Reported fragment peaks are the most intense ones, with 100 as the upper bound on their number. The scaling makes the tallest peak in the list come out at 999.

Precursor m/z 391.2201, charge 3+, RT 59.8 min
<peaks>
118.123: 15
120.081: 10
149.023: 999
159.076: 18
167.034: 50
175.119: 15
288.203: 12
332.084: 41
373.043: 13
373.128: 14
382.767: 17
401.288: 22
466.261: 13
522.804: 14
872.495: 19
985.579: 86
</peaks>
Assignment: DAIRDAEILR
Reliability: 90%
Not ruled out: -
Mods: none; Monoisotopic mass: 1170.6357 Da; Mass error: +2.4 ppm; Bonds covered: 5 of 9; Species: Homo sapiens; Precursor neutral mass: 1170.638 Da
Matched peaks: {"159.076": "a2", "175.119": "y1", "288.203": "y2", "401.288": "y3", "872.495": "y7", "985.579": "y8"}

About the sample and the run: Organism of origin: Homo sapiens. Conditions of this sample: material: primary tumor tissue (colon); clinical group: colorectal adenocarcinoma; extract: HLA class I peptides (W6/32 immunoprecipitation). Protease treatment was omitted before the peptides were measured. MS/MS acquired on Orbitrap Ascend.